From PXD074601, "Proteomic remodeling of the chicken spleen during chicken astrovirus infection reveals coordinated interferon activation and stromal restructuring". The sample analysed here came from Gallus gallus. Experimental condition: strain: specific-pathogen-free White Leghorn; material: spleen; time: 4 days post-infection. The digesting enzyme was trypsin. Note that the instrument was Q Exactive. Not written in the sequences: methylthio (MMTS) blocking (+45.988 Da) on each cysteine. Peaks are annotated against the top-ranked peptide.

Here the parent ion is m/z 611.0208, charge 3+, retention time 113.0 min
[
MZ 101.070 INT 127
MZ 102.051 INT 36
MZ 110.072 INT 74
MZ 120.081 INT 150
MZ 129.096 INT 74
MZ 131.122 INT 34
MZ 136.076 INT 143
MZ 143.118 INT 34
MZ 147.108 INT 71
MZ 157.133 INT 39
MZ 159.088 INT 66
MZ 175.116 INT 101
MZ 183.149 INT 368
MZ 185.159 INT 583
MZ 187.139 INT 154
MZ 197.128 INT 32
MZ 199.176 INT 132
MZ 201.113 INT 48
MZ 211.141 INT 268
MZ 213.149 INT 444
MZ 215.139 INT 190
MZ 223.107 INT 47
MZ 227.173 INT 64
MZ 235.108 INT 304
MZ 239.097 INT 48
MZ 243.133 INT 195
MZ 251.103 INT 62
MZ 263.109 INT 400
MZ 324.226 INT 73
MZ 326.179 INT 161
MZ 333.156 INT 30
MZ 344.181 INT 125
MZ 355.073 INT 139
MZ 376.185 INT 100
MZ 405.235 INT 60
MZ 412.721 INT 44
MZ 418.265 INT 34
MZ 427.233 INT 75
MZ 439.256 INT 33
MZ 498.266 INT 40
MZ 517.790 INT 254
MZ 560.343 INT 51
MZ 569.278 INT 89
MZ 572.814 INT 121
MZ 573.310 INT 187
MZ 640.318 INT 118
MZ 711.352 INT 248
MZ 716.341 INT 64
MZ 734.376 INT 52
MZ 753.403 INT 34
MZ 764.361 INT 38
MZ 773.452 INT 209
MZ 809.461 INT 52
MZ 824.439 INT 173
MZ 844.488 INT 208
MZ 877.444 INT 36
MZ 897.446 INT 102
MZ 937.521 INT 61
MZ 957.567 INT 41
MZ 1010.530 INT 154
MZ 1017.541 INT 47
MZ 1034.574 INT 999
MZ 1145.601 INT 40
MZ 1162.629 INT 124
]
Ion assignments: y9 = 1034.574; y9²⁺ = 517.790; y6 = 711.352; y10-NH3²⁺ = 573.310; y7 = 824.439; imm(Q) = 101.070; int. IET = 344.181; y10 = 1162.629; y10-H2O²⁺ = 572.814; y5 = 640.318; y1 = 175.116; y4 = 569.278; imm(H) = 110.072; int. PLI = 324.226; y8 = 937.521; y9-NH3 = 1017.541; y7²⁺ = 412.721; y10-NH3 = 1145.601; y13²⁺ = 753.403
Top hit: VLIETLQPLIAAHQER
Estimated probability: 99%
Modified residues: none; Calculated monoisotopic mass: 1830.0363 Da; Matched intensity: 35%; Bond coverage: 9 of 15; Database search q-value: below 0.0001; Source protein: Tryptophan--tRNA ligase, cytoplasmic (WARS, E1C2Z5); Location: 436-451; Species: Gallus gallus; Precursor neutral mass: 1830.041 Da; Order not fixed by the main ion series: V1-I3, E4-L6, H13-E15
Another precursor seems to contribute: DFLAGGVAAAISK/2 at m/z 610.34, with b3 = 376.185; y4 = 418.265; y6 = 560.343; y9 = 773.452; y10 = 844.488; y11 = 957.567